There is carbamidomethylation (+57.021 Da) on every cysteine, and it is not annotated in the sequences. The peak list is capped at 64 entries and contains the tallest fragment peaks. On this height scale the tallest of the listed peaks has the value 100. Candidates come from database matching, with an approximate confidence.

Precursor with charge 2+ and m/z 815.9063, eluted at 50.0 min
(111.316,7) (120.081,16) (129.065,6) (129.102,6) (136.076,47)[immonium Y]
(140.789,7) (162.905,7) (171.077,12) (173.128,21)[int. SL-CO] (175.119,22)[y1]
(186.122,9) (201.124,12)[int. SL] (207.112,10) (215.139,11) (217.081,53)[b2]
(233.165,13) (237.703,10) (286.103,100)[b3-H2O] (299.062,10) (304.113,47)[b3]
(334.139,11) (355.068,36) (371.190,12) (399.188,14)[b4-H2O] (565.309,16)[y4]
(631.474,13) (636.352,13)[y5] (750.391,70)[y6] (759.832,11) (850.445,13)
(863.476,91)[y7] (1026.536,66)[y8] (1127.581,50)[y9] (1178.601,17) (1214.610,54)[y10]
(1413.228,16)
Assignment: TDSLSTYINANYIR
Confidence in the match: 99%
Also possible: none
Modifications: none; Theoretical neutral mass: 1629.7999 Da; Explained intensity: 73%; Bonds covered: 10 of 13; Observed mass: 1629.798 Da; Order not shown by the fragments: T1-D2, N11-I13

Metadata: The sample was obtained from Homo sapiens. Tandem mass spectra were obtained by HCD.